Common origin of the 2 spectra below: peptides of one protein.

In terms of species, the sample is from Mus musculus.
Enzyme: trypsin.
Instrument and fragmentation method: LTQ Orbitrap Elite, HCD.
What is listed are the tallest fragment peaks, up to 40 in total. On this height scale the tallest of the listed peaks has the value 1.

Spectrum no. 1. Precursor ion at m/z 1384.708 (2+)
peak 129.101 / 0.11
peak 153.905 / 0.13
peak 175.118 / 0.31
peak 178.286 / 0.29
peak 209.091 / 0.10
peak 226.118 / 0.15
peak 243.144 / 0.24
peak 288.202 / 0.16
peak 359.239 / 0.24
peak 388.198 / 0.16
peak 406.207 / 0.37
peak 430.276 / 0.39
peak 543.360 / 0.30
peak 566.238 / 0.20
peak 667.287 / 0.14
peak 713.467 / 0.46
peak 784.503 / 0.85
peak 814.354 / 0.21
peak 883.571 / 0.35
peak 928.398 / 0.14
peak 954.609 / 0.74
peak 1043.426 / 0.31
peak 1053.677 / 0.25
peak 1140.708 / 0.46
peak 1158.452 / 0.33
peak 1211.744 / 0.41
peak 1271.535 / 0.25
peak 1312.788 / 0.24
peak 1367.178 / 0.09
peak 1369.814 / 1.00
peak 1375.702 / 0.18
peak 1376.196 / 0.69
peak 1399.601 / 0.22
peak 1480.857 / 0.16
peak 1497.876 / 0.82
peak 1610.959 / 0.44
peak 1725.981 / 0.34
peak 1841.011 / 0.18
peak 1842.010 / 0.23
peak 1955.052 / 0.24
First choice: NKYC[+57.0215]TFNDDIQGTASVAVAGLLAALR, probability 0.99
Ion assignments: y1 = 175.118; y2 = 288.202; y3 = 359.239; y4 = 430.276; y5 = 543.360; y7 = 713.467; y8 = 784.503; y9 = 883.571; y10 = 954.609; y11 = 1053.677; y12 = 1140.708; y13 = 1211.744; y14 = 1312.788; y15 = 1369.814; y16 = 1497.876; y17 = 1610.959; y18 = 1725.981; y19 = 1841.011; y20 = 1955.052; b2 = 243.144; b3 = 406.207; b4 = 566.238; b5 = 667.287; b6 = 814.354; b7 = 928.398; b8 = 1043.426; b9 = 1158.452; b10 = 1271.535; b11 = 1399.601; y16-NH3 = 1480.857; b2-NH3 = 226.118; b3-H2O = 388.198; precursor-H2O++ = 1375.702; precursor-NH3++ = 1376.196; y19 isotope = 1842.010

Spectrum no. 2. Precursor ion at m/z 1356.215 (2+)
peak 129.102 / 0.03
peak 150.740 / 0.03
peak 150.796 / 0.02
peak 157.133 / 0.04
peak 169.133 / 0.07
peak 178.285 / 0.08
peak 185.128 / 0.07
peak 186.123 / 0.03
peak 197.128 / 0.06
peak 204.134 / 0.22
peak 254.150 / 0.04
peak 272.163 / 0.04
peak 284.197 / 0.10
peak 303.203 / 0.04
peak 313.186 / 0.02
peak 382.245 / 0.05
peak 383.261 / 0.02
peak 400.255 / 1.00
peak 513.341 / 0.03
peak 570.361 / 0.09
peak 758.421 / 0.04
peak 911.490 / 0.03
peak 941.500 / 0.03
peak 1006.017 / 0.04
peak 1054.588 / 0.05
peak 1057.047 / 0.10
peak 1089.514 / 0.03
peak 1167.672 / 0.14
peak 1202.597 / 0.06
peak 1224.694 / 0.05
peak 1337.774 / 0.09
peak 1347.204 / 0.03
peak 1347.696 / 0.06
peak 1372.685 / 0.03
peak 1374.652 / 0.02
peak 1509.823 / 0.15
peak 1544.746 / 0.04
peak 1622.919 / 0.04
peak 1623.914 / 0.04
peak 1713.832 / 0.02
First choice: AIVVTDGERILGLGDLGC[+57.0215]NGMGIPVGK, probability 0.99
Ion assignments: y2 = 204.134; y3 = 303.203; y4 = 400.255; y5 = 513.341; y6 = 570.361; y8 = 758.421; y11 = 1089.514; y12 = 1202.597; y14 = 1374.652; y16 = 1544.746; y21++ = 1057.047; b2 = 185.128; b3 = 284.197; b4 = 383.261; b9 = 941.500; b10 = 1054.588; b11 = 1167.672; b12 = 1224.694; b13 = 1337.774; b15 = 1509.823; b16 = 1622.919; b20++ = 1006.017; y1-H2O = 129.102; y2-H2O = 186.123; y4-H2O = 382.245; a2 = 157.133; precursor-H2O++ = 1347.204; precursor-NH3++ = 1347.696; PV-CO internal = 169.133; PV internal = 197.128; PVG internal = 254.150; b16 isotope = 1623.914

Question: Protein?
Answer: NADP-dependent malic enzyme (Me1, P06801).

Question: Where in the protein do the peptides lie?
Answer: AIVVTDGERILGLGDLGCNGMGIPVGK (147-173), NKYCTFNDDIQGTASVAVAGLLAALR (261-286).

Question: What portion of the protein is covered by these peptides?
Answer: Residue count: 53 covered of 572 total (9%).